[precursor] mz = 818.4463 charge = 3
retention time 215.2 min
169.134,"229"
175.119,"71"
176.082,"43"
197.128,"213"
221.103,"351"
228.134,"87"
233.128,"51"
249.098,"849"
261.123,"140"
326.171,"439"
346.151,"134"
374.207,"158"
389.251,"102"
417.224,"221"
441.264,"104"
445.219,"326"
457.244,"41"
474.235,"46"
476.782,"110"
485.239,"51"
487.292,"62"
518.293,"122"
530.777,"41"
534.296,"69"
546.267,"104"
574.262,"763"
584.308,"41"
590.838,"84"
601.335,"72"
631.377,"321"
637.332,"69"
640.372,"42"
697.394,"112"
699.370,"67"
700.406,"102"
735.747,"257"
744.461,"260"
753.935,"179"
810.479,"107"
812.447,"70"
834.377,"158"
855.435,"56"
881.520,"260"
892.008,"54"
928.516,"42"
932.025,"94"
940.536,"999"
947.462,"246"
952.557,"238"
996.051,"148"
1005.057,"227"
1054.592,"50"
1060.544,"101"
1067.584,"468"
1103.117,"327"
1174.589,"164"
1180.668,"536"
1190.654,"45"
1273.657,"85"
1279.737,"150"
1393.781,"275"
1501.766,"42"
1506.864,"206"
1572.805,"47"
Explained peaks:
  175.12 y1
  389.25 y3
  518.29 y4
  631.38 y5
  744.46 y6
  881.52 y7
  441.26 y7^2
  952.56 y8
  476.78 y8^2
  1067.58 y9
  534.30 y9^2
  1180.67 y10
  590.84 y10^2
  1279.74 y11
  640.37 y11^2
  1393.78 y12
  697.39 y12^2
  1506.86 y13
  753.94 y13^2
  810.48 y14^2
  892.01 y15^2
  940.54 y16^2
  1005.06 y17^2
  1054.59 y18^2
  1103.12 y19^2
  735.75 y19^3
  249.10 b2
  346.15 b3
  445.22 b4
  574.26 b5
  834.38 b7
  947.46 b8
  474.24 b8^2
  1060.54 b9
  530.78 b9^2
  1174.59 b10
  1273.66 b11
  637.33 b11^2
  1501.77 b13
  1572.81 b14
  855.44 b15^2
  932.03 y16-NH3^2
  996.05 y17-H2O^2
  221.10 a2
  417.22 a4
  546.27 a5
  812.45 p-H2O^3
  169.13 int(PV-CO)
  197.13 int(PV)
  228.13 int(LN)
  233.13 int(PY-CO)
  261.12 int(PY)
  326.17 int(PVE)
  374.21 int(PYI)
  487.29 int(PYIL)
  601.34 int(PYILN)
  699.37 int(PVEPYI)
  700.41 int(PYILNV)
Leading candidate: (pyro)-QHPVEPYILNVIDAHIIELTR
Estimated confidence: high
Modifications: cyclisation to pyroglutamate on the N-terminus | Formula: C113H177N29O32 | Monoisotopic mass: 2452.3114 Da | Error: +2.3 ppm | Bond coverage: 18 of 20 | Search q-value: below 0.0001 | Source protein: Protein purity of essence (poe, Q9VLT5) | Residues: 1283-1303 | Neutral mass: 2452.317 Da | Order not fixed by the main ion series: Q1-H2, L19-T20

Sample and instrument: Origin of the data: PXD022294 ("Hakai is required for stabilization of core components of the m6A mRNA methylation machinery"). organism=Drosophila melanogaster. Experimental condition: strain: S2R+; material: cells; genotype: control knockdown (lacZ dsRNA). Enzyme: trypsin. Fragmentation: HCD; instrument: Q Exactive Plus.